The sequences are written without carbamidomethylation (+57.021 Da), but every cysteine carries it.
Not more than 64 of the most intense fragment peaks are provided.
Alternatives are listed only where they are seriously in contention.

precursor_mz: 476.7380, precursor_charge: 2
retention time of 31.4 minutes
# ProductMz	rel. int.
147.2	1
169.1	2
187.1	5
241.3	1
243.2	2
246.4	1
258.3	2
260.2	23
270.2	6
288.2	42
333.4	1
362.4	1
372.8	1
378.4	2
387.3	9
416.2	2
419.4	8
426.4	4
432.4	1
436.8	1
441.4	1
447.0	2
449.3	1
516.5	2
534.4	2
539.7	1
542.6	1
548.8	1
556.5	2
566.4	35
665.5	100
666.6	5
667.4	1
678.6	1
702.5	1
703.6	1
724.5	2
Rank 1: QLYEMIR
ID confidence: doubtful
Runners-up: EGADYKLR selected as M+1 (doubtful)
Observed mass: 951.461 Da
Fragment matches (best match):
m/z 270.2: y2-H2O
m/z 288.2: y2
m/z 387.3: b3-H2O
m/z 419.4: y3
m/z 665.5: b5
m/z 666.6: b5 isotope

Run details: Biological source: Homo sapiens. Experimental condition: material: cerebrospinal fluid; clinical group: pneumococcal meningitis; time: hospital admission, before antibiotics. The proteins had been digested by trypsin. The instrument in this experiment was LTQ Orbitrap; ions were fragmented by CID. Low-resolution MS/MS; allow 0.5 m/z on fragment masses.